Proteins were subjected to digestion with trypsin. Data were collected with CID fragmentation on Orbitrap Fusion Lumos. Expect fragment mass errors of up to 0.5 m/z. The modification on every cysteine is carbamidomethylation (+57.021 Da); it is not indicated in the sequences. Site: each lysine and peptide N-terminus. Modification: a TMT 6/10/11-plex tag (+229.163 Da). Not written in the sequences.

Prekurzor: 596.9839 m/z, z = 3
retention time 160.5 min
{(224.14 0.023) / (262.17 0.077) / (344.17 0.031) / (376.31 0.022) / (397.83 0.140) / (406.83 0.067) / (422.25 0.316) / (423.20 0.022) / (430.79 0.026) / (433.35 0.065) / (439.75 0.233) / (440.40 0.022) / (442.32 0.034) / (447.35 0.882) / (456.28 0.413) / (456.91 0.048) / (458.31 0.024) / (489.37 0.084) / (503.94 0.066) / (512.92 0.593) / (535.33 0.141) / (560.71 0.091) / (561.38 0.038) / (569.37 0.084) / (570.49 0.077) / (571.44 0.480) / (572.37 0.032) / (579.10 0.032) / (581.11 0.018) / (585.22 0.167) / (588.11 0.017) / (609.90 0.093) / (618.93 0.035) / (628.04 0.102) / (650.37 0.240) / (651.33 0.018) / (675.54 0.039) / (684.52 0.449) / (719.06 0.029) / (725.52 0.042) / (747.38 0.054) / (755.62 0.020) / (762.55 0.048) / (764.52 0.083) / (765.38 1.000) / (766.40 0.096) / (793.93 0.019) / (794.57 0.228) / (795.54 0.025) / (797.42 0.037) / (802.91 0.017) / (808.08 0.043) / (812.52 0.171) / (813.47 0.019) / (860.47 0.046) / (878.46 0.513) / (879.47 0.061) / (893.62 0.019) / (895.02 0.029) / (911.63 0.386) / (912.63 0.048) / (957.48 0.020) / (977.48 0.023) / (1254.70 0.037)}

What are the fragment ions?
262.17,y(2) +SR
422.25,y(3) +C
535.33,y(4) +L
650.37,y(5) +D
765.38,y(6) +D
878.46,y(7) +L
439.75,y(7)++
977.48,y(8) +V
489.37,y(8)++
609.90,y(11)++ +PGS
458.31,b(2) +VE
571.44,b(3) +I
725.52,b(5) +PG
812.52,b(6) +S
911.63,b(7) +V
456.28,b(7)++
512.92,b(8)++ +L
1254.70,b(10) +DD
628.04,b(10)++
684.52,b(11)++ +L
764.52,b(12)++ +C
808.08,b(13)++ +S
747.38,y(6)-H2O
860.47,y(7)-H2O
430.79,y(7)-H2O++
794.57,b(6)-H2O
447.35,b(7)-H2O++
503.94,b(8)-H2O++
618.93,b(10)-H2O++
675.54,b(11)-H2O++
423.20,y(3) iso1
572.37,b(3) iso1
651.33,y(5) iso1
766.40,y(6) iso1
795.54,b(6)-H2O iso1
813.47,b(6) iso1
879.47,y(7) iso1
912.63,b(7) iso1

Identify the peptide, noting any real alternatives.
VEIPGSVLDDLCSR, very high, 99%

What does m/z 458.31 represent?
Peak at m/z 458.31, assigned b(2): the first 2 residues (VE), charge 1+.

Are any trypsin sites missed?
Zero.

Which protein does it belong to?
m7GpppN-mRNA hydrolase (DCP2, Q8IU60), residues 6 to 19.

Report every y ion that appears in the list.
y2, y3, y4, y5, y6, y7, y8 and y11.